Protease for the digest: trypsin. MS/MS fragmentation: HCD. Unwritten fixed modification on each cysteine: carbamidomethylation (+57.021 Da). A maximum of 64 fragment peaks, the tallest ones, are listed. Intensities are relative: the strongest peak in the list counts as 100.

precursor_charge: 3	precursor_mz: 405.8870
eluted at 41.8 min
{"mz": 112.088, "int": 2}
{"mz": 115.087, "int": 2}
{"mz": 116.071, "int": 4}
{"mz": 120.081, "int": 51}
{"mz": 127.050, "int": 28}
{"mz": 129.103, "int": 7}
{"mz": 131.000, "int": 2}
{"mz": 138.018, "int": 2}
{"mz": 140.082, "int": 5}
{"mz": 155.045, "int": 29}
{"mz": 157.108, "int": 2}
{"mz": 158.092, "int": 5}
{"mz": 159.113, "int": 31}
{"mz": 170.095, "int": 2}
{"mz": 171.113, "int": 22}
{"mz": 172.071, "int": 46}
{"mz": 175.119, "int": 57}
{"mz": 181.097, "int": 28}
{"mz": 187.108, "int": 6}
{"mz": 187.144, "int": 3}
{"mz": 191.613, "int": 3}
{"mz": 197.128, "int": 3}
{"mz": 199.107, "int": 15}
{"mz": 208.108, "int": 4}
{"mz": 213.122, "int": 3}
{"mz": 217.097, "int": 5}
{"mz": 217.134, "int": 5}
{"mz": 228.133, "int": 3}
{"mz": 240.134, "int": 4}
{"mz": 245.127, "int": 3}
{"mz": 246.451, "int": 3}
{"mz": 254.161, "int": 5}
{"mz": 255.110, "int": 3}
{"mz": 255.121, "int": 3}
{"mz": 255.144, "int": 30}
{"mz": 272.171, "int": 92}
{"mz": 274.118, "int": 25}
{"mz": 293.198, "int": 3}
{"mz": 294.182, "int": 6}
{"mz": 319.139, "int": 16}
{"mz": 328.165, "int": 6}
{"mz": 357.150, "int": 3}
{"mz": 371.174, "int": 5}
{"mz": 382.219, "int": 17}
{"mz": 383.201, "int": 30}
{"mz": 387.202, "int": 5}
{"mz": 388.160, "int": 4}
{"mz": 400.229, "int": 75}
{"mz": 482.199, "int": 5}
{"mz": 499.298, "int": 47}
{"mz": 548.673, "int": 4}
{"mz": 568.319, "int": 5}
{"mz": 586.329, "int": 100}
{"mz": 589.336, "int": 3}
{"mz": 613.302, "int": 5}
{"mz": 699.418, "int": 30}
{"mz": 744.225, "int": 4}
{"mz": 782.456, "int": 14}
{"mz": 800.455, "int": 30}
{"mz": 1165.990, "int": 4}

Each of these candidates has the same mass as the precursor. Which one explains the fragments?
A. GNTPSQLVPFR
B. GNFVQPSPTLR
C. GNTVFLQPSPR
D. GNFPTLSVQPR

GNFPTLSVQPR, option D. For the b and y ions, the match counts are 2 for A, 3 for B, 3 for C and 9 for D.

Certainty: firm
Fragment matches: 112.088 -> imm. R-NH3 | 120.081 -> imm. F | 155.045 -> b2-NH3 | 157.108 -> y1-H2O | 158.092 -> y1-NH3 | 159.113 -> int. SV-CO | 171.113 -> int. PT-CO | 172.071 -> b2 | 175.119 -> y1 | 181.097 -> int. PT-H2O | 187.108 -> int. SV | 199.107 -> int. PT | 217.134 -> int. FP-CO | 228.133 -> int. VQ | 245.127 -> int. FP | 254.161 -> y2-H2O | 255.144 -> y2-NH3 | 272.171 -> y2 | 319.139 -> b3 | 382.219 -> y3-H2O | 383.201 -> y3-NH3 | 400.229 -> y3 | 499.298 -> y4 | 568.319 -> y5-H2O | 586.329 -> y5 | 613.302 -> b6-NH3 | 699.418 -> y6 | 782.456 -> y7-H2O | 800.455 -> y7